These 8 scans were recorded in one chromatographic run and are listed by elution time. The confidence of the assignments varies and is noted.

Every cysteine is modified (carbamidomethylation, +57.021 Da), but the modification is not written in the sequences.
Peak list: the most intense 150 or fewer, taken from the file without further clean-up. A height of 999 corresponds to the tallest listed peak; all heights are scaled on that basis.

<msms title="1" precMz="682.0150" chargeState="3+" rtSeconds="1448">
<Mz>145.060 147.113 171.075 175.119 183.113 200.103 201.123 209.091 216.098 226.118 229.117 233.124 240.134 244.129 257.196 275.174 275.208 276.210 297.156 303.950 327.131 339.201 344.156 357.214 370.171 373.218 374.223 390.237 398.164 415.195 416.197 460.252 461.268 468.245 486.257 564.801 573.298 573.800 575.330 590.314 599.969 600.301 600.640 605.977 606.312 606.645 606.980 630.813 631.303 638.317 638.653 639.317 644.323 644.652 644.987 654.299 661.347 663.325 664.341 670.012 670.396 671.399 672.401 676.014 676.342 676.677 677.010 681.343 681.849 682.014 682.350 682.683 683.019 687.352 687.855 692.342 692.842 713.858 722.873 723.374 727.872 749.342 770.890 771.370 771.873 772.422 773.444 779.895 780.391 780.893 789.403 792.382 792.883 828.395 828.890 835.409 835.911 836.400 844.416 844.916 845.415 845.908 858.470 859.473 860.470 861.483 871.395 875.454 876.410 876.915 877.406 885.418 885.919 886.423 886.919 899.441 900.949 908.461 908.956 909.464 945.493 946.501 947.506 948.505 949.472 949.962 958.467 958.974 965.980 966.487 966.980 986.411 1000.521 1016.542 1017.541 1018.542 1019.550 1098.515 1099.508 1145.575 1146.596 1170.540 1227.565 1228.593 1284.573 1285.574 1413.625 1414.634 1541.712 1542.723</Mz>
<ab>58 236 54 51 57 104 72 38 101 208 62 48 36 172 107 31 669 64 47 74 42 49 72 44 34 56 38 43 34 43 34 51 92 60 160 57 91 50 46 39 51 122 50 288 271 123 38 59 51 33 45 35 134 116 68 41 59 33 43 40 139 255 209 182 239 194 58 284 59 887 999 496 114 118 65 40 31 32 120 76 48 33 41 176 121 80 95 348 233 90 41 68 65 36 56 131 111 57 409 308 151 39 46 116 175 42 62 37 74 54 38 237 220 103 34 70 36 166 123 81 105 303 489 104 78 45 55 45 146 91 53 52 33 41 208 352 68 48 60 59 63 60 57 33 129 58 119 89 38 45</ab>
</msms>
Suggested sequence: no confident match

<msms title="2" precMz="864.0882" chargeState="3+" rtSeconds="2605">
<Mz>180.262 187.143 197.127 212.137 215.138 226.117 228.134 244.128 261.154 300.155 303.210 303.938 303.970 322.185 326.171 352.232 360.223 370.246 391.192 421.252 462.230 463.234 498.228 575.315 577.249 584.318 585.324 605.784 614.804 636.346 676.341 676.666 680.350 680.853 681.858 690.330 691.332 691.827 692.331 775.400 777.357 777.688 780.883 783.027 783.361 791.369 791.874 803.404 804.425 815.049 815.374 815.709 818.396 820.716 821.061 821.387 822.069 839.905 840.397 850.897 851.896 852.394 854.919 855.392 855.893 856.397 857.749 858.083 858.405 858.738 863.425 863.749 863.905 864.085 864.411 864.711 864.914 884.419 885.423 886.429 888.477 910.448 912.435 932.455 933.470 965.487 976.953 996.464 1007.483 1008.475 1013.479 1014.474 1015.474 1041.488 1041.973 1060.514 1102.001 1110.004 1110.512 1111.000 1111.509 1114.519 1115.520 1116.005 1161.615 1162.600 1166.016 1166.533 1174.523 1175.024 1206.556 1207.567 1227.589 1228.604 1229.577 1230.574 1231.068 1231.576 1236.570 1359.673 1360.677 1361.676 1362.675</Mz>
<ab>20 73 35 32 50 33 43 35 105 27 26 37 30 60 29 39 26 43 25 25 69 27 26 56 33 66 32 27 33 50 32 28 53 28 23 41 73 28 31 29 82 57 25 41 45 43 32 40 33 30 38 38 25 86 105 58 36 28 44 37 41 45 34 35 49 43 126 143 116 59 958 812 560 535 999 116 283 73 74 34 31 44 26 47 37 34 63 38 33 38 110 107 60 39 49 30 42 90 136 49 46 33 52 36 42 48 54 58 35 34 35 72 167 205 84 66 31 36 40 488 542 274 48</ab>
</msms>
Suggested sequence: KIQHELEEAEERADIAESQVNK + an aluminium ion in place of three protons (+23.958 Da) (site open)
Estimated probability: 20%
Other contenders: KLQHELEEAEERADIAESQVNK with an aluminium ion in place of three protons (+23.958 Da); the site is not settled (20%)
Ions assigned under the best match:
| m/z | ion |
|---|---|
| 244.128 | y(2)-17 |
| 261.154 | y(2) |
| 300.155 | internal ADI |
| 352.232 | b(3)-18 |
| 360.223 | y(3) |
| 370.246 | b(3) |
| 575.315 | y(5) |
| 636.346 | b(5) |
| 680.350 | y(12)(2+) |
| 680.853 | y(12)(2+) M+1 |
| 775.400 | y(7) |
| 821.387 | y(21)(3+) |
| 851.896 | b(14)(2+) |
| 852.394 | b(14)(2+) M+1 |
| 858.405 | prec-17(3+) |
| 858.738 | prec-17(3+) M+1 |
| 864.085 | prec(3+) |
| 884.419 | b(7)-18 |
| 885.423 | b(7)-18 M+1 |
| 886.429 | b(7)-18 M+2 |
| 888.477 | y(8) |
| 1008.475 | b(17)(2+) |
| 1013.479 | b(8)-18 |
| 1014.474 | b(8)-18 M+1 |
| 1015.474 | b(8)-18 M+2 |
| 1102.001 | y(19)-18(2+) |
| 1116.005 | b(19)(2+) |
| 1166.016 | y(20)-18(2+) |
| 1166.533 | y(20)-17(2+) |
| 1359.673 | y(12) |
| 1360.677 | y(12) M+1 |
| 1361.676 | y(12) M+2 |
| 1362.675 | y(12) M+3 |

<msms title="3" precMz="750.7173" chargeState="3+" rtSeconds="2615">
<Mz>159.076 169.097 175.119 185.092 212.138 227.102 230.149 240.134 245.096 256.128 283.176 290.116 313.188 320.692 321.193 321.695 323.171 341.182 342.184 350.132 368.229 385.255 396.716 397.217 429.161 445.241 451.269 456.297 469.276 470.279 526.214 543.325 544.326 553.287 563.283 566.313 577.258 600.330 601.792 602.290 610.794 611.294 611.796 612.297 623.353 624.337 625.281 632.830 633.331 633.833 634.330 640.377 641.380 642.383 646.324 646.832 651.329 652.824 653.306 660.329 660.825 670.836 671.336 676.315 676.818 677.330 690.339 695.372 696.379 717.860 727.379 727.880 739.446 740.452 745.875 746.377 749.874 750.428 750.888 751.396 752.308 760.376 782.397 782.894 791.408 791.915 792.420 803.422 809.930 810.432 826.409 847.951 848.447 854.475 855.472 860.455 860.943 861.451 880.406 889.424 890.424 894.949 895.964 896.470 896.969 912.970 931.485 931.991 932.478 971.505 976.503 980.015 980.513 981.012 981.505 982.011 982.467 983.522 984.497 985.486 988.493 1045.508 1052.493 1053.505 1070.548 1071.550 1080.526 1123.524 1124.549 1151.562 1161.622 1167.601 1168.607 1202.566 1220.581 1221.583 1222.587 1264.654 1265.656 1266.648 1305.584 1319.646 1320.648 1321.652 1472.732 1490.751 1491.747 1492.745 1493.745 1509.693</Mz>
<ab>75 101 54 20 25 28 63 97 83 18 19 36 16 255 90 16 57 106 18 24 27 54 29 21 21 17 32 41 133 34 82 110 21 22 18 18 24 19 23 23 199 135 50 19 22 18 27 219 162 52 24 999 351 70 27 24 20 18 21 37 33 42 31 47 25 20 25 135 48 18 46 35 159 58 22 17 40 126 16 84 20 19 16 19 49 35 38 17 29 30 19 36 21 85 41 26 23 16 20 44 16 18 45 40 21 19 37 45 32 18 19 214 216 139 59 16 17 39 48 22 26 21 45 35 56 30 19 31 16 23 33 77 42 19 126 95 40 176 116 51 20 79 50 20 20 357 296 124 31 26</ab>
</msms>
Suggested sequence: none found

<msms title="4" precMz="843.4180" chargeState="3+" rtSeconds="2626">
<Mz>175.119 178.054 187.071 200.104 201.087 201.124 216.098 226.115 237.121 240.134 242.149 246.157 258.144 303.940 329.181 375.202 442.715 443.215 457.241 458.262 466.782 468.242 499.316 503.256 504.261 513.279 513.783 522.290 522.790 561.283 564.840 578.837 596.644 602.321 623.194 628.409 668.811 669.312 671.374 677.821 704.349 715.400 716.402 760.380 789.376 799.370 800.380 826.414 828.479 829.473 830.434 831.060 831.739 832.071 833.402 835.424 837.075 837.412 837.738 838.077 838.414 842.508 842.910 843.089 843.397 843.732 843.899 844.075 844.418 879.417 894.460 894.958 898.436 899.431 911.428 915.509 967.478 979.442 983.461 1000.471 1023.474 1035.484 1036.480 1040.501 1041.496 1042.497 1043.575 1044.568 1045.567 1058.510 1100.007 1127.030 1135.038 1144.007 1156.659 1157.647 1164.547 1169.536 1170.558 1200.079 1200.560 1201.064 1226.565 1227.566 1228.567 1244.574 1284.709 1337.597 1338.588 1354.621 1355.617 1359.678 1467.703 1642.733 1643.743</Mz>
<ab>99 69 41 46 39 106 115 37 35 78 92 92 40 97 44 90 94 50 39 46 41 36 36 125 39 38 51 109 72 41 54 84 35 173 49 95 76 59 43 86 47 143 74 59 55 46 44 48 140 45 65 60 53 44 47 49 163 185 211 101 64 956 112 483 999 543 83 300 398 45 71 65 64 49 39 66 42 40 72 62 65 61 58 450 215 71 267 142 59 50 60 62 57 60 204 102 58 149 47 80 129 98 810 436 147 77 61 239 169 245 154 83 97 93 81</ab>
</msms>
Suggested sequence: unassigned

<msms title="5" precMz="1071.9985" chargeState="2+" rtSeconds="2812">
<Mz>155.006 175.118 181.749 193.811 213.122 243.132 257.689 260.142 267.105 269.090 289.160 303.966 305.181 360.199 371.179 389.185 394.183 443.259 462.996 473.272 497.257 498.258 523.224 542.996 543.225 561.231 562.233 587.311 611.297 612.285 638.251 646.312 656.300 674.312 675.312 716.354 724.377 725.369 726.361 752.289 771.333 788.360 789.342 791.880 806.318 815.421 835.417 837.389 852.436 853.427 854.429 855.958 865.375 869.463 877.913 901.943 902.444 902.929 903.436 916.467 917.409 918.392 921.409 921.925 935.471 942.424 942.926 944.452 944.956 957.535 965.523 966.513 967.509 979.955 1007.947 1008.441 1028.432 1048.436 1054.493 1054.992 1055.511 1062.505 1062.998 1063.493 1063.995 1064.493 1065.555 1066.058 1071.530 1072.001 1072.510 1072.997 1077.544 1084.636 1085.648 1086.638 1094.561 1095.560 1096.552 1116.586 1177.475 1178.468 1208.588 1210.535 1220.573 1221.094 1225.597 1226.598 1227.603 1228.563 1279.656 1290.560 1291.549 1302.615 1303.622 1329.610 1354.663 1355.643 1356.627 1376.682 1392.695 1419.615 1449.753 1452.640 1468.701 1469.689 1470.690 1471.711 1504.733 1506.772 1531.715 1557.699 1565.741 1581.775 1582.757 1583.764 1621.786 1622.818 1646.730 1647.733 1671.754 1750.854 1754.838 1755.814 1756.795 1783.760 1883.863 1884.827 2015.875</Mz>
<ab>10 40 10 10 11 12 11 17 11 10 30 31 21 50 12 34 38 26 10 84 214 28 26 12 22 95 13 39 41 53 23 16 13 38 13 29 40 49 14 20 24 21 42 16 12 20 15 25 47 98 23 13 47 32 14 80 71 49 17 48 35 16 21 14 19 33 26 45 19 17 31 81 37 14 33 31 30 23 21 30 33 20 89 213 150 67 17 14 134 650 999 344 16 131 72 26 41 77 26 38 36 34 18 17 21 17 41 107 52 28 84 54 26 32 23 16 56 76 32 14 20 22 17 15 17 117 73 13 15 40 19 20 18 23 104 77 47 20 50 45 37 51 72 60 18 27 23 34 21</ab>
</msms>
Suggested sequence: KMEGDLNEMEIQLN(deam)HANR
Estimated probability: 95%
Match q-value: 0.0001; Order not fixed by the main ion series: G4-D5
Ions assigned:
| m/z | ion |
|---|---|
| 175.118 | y(1) |
| 243.132 | internal EI |
| 260.142 | b(2) |
| 289.160 | y(2) |
| 360.199 | y(3) |
| 371.179 | b(3)-18 |
| 389.185 | b(3) |
| 497.257 | y(4) |
| 498.258 | y(4) M+1 |
| 543.225 | b(5)-18 |
| 561.231 | b(5) |
| 562.233 | b(5) M+1 |
| 612.285 | y(5) |
| 656.300 | b(6)-18 |
| 674.312 | b(6) |
| 675.312 | b(6) M+1 |
| 725.369 | y(6) |
| 771.333 | b(7)-17 |
| 788.360 | b(7) |
| 791.880 | y(13)(2+) |
| 853.427 | y(7) |
| 854.429 | y(7) M+1 |
| 877.913 | y(15)(2+) |
| 917.409 | b(8) |
| 942.424 | y(16)(2+) |
| 942.926 | y(16)(2+) M+1 |
| 966.513 | y(8) |
| 967.509 | y(8) M+1 |
| 1007.947 | y(17)(2+) |
| 1008.441 | y(17)(2+) M+1 |
| 1048.436 | b(9) |
| 1062.998 | prec-18(2+) |
| 1063.493 | prec-17(2+) |
| 1063.995 | prec-17(2+) M+1 |
| 1064.493 | prec-17(2+) M+2 |
| 1072.001 | prec(2+) |
| 1072.510 | prec(2+) M+1 |
| 1077.544 | y(9)-18 |
| 1095.560 | y(9) |
| 1177.475 | b(10) |
| 1178.468 | b(10) M+1 |
| 1208.588 | y(10)-18 |
| 1226.598 | y(10) |
| 1227.603 | y(10) M+1 |
| 1290.560 | b(11) |
| 1355.643 | y(11) |
| 1452.640 | y(12)-17 |
| 1469.689 | y(12) |
| 1470.690 | y(12) M+1 |
| 1531.715 | b(13) |
| 1565.741 | y(13)-17 |
| 1582.757 | y(13) |
| 1583.764 | y(13) M+1 |
| 1646.730 | b(14) |
| 1647.733 | b(14) M+1 |
| 1754.838 | y(15) |
| 1883.863 | y(16) |

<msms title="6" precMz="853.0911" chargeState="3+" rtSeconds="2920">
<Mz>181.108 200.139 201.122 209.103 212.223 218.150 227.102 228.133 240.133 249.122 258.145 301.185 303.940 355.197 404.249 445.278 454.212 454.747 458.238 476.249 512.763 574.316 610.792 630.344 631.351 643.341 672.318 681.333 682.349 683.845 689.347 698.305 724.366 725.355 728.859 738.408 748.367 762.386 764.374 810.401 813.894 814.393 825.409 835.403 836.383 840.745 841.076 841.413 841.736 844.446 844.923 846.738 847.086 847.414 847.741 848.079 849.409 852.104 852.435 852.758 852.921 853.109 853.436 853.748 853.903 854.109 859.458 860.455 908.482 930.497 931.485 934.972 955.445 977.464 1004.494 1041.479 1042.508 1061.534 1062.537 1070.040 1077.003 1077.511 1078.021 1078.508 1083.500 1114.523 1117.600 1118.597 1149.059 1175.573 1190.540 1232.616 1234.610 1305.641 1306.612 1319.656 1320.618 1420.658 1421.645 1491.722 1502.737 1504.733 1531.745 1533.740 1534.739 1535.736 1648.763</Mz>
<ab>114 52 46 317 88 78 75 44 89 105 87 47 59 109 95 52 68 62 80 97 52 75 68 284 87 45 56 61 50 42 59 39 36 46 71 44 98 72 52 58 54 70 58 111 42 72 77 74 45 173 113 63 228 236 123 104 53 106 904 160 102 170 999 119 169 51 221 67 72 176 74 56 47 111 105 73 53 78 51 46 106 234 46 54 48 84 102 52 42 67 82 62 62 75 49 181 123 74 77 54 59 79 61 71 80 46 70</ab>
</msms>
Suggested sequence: HATENKVKN(deam)LTEEMAGLDENIAK with an M+1 precursor
Estimated probability: 90%
Order not fixed by the main ion series: H1-A2, T3-K6, V7-K8, T11-E12, G16-L17, N20-I21, A22-K23
Ions assigned:
| m/z | ion |
|---|---|
| 181.108 | a(2) |
| 200.139 | y(2)-18 |
| 201.122 | y(2)-17 |
| 209.103 | b(2) |
| 218.150 | y(2) |
| 445.278 | y(4) |
| 454.747 | b(8)(2+) |
| 574.316 | y(5) |
| 672.318 | y(6)-17 |
| 681.333 | b(6) |
| 683.845 | b(12)(2+) |
| 689.347 | y(6) |
| 748.367 | b(13)(2+) |
| 762.386 | b(7)-18 |
| 813.894 | b(14)(2+) |
| 814.393 | b(14)(2+) M+1 |
| 846.738 | prec-18(3+) |
| 847.086 | prec-17(3+) |
| 847.414 | prec-17(3+) M+1 |
| 847.741 | prec-17(3+) M+2 |
| 848.079 | prec-17(3+) M+3 |
| 849.409 | b(15)(2+) |
| 852.758 | prec(3+) |
| 859.458 | y(8) |
| 860.455 | y(8) M+1 |
| 908.482 | b(8) |
| 930.497 | y(9) |
| 1061.534 | y(10) |
| 1062.537 | y(10) M+1 |
| 1420.658 | y(13) |
| 1533.740 | y(14) |
| 1534.739 | y(14) M+1 |
| 1535.736 | y(14) M+2 |
| 1648.763 | y(15) |

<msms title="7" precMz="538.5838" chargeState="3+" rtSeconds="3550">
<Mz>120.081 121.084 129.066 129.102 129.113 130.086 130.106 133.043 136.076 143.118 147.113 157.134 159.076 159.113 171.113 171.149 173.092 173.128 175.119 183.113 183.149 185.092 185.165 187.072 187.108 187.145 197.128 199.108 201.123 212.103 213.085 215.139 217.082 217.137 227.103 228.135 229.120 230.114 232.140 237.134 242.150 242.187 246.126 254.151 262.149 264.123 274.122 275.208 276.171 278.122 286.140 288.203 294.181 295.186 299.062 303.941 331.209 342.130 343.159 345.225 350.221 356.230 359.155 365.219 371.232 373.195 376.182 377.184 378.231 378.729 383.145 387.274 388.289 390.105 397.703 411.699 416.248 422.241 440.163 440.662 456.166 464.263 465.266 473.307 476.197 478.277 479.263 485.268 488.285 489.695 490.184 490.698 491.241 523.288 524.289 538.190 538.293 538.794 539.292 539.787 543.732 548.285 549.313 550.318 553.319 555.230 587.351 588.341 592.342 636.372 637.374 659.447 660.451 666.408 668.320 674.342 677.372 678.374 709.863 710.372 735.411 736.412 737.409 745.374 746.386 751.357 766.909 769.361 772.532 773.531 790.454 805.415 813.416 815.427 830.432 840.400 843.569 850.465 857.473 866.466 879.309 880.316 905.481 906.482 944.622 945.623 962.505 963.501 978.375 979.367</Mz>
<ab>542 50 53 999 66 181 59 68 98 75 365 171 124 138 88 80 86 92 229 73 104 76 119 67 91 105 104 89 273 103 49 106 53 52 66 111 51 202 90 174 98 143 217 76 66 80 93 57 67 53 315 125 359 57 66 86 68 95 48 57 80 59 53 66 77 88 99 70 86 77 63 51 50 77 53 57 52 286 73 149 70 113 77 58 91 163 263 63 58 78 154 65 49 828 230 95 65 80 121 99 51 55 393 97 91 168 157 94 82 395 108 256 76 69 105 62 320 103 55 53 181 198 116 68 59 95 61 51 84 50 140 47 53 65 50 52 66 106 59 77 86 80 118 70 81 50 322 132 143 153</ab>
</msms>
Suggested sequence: LKGADPEDVITGAFK with an iron(III) ion in place of three protons (+52.911 Da) (unlocalised)
Estimated probability: 90%
Ions assigned:
| m/z | ion |
|---|---|
| 120.081 | immonium F |
| 121.084 | immonium F M+1 |
| 129.102 | y(1)-18 |
| 130.086 | y(1)-17 |
| 130.106 | y(1)-18 M+1 |
| 147.113 | y(1) |
| 183.113 | y(3)(2+) |
| 212.103 | internal TGA-18 |
| 230.114 | internal TGA |
| 242.187 | b(2) |
| 262.149 | y(5)(2+) |
| 276.171 | y(2)-18 |
| 294.181 | y(2) |
| 295.186 | y(2) M+1 |
| 365.219 | y(3) |
| 371.232 | internal VITG |
| 377.184 | internal TGAF |
| 422.241 | y(4) |
| 440.163 | b(8)(2+) |
| 485.268 | b(5) |
| 489.695 | b(9)(2+) |
| 523.288 | y(5) |
| 524.289 | y(5) M+1 |
| 636.372 | y(6) |
| 637.374 | y(6) M+1 |
| 850.465 | y(8) |
| 879.309 | b(8) |
| 880.316 | b(8) M+1 |
| 978.375 | b(9) |

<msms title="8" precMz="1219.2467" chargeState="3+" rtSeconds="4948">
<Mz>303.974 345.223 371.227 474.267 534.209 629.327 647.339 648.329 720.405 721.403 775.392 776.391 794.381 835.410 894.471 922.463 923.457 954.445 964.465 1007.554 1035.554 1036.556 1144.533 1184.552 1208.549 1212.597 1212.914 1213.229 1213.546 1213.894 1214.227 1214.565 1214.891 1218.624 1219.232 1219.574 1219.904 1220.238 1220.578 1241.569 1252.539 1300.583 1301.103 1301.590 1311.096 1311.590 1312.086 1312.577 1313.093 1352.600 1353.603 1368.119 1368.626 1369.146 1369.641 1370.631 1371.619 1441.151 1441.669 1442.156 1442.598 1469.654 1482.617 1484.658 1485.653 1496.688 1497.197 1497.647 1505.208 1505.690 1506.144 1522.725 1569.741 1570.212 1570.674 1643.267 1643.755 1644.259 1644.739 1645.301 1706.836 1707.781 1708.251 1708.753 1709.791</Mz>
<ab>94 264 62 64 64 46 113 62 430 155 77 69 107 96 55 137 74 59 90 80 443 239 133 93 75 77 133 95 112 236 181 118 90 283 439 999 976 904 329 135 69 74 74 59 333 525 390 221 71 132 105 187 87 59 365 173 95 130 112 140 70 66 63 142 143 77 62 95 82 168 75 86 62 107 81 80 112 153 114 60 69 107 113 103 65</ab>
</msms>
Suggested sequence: KIEFEQFLPMMQAISNNKDQGGYEDFVEGLR, carrying a sodium ion in place of a proton (+21.982 Da) at an undetermined site
Estimated probability: 90%
Taxon: Mus musculus
Ions assigned:
| m/z | ion |
|---|---|
| 345.223 | y(3) |
| 371.227 | b(3) |
| 474.267 | y(4) |
| 629.327 | b(5)-18 |
| 647.339 | b(5) |
| 720.405 | y(6) |
| 721.403 | y(6) M+1 |
| 775.392 | b(6) |
| 776.391 | b(6) M+1 |
| 894.471 | a(7) |
| 922.463 | b(7) |
| 964.465 | y(8) |
| 1007.554 | a(8) |
| 1035.554 | b(8) |
| 1036.556 | b(8) M+1 |
| 1184.552 | y(10) |
| 1213.229 | prec-18(3+) |
| 1213.546 | prec-17(3+) |
| 1241.569 | y(11) |
| 1311.096 | y(23)(2+) |
| 1311.590 | y(23)(2+) M+1 |
| 1312.086 | y(23)(2+) M+2 |
| 1312.577 | y(23)(2+) M+3 |
| 1352.600 | y(12)-17 |
| 1353.603 | y(12)-17 M+1 |
| 1369.641 | y(12) |
| 1441.151 | y(25)(2+) |
| 1496.688 | y(26)-17(2+) |
| 1497.197 | y(26)-17(2+) M+1 |
| 1505.208 | y(26)(2+) |
| 1505.690 | b(12)-17 |
| 1522.725 | b(12) |
| 1569.741 | y(27)(2+) |
| 1643.267 | y(28)(2+) |
| 1706.836 | b(14) |
| 1707.781 | y(29)(2+) |

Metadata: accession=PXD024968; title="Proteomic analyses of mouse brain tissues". This sample is of Mus musculus origin. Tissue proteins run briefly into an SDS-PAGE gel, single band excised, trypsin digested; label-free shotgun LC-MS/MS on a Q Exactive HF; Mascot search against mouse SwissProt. Digestion protease: trypsin. Measured on Q Exactive HF (HCD).